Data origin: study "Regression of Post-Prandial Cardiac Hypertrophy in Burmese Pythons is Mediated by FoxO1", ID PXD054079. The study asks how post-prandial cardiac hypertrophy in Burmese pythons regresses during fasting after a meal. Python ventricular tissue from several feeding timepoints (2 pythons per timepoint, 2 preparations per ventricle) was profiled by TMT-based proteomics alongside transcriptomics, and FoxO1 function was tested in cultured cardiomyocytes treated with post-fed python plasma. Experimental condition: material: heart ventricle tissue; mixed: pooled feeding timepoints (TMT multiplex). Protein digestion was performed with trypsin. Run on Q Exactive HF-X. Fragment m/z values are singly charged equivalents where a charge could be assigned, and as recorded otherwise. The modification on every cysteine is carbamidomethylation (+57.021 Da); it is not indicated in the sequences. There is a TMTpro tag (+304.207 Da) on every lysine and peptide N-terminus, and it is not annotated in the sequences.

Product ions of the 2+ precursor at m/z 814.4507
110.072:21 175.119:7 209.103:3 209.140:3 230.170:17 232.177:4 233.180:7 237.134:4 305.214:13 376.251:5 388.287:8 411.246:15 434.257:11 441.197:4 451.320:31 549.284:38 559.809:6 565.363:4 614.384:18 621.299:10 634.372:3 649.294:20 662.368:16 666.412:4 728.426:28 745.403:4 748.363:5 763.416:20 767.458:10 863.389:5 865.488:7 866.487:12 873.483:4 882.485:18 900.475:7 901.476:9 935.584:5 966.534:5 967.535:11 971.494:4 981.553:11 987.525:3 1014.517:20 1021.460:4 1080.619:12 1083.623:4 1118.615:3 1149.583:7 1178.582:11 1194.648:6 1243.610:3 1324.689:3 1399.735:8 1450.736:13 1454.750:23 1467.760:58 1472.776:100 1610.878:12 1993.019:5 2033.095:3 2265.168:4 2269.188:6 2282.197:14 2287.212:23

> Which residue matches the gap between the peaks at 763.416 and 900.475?
A difference of 137.059 is observed; it matches histidine (H), residue mass 137.059.

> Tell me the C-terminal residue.
The residue is lysine (K).

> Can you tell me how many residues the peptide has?
Number of residues: 8.

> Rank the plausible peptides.
  EDITHNYK, probability 99%

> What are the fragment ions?
451.32 (y1), 614.38 (y2), 728.43 (y3), 865.49 (y4), 966.53 (y5), 1194.65 (y7), 434.26 (b1), 549.28 (b2), 662.37 (b3), 763.42 (b4), 900.48 (b5), 1014.52 (b6), 745.40 (b4-H2O), 634.37 (a3), 110.07 (imm(H)), 305.21 (cleaved tag)

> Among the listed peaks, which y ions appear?
y1, y2, y3, y4, y5 and y7.

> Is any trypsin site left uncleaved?
It has none.

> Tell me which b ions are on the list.
b1, b2, b3, b4, b5 and b6.